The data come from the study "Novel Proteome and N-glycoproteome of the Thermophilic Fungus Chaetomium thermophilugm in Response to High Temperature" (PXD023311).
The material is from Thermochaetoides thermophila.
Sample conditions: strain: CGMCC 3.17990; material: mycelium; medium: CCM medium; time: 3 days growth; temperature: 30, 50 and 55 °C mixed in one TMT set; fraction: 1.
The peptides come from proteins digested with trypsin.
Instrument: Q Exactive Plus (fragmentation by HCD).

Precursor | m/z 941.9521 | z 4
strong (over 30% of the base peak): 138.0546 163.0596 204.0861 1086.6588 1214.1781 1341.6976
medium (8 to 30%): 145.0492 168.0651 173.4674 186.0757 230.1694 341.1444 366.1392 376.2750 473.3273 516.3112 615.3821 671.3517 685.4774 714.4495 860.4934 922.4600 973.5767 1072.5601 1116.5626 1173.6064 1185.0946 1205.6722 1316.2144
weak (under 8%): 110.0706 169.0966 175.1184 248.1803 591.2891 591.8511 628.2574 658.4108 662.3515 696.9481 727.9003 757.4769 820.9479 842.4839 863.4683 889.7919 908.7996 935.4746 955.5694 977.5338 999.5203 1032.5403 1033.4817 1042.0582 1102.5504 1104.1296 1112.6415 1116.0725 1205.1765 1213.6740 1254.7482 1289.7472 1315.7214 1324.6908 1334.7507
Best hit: [TMT6plex]-VN[Glycan:HexNAc2Hex7]ITILPATENDVVEIVR
Confidence in the match: 0.90
Runners-up: none found
Monoisotopic mass: 3763.7963 Da | Backbone bonds with an ion: 8 of 17 | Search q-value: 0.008 | Organism: Chaetomium thermophilum | Precursor neutral mass: 3763.779 Da
Explained peaks: 175.1184: y1+; 516.3112: y4+; 615.3821: y5+; 714.4495: y6+; 1072.5601: y9+; 1173.6064: y10+; 1341.6976: y12+; 671.3517: y12++; 727.9003: y13++; 662.3515: y12-H2O++; 138.0546: HexNAc fragment; 168.0651: HexNAc-2H2O; 186.0757: HexNAc-H2O; 204.0861: HexNAc; 366.1392: HexHexNAc; 1112.6415: Y0++; 1214.1781: Y1++; 1315.7214: Y2++; 169.0966: int. PA; 628.2574: int. PATEND; 230.1694: tag ion; 1316.2144: Y2++ M+1